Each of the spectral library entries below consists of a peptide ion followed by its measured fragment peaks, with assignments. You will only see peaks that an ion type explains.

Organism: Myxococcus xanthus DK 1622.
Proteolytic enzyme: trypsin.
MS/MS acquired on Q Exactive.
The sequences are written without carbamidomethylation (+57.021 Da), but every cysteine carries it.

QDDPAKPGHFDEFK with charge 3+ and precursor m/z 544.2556
120.081 22 F immonium
129.102 100 y1-18
130.086 20 y1-17
147.113 28 y1
216.099 4 a2
226.082 6 b2-18
227.066 12 b2-17
294.181 20 y2
297.191 9 int(PAK)
341.109 14 b3-18
342.094 4 b3-17
392.146 4 int(FDE)
423.224 4 y3
424.885 7 y11^3
439.146 7 b4-17
488.731 11 y8^2
509.198 5 b5-18
552.775 5 y9^2
554.234 6 int(PGHFD)
636.824 9 y11^2
637.304 6 b6-18
683.276 7 int(PGHFDE)
685.312 10 y5
879.395 6 y7
976.452 26 y8
Est. probability: 99%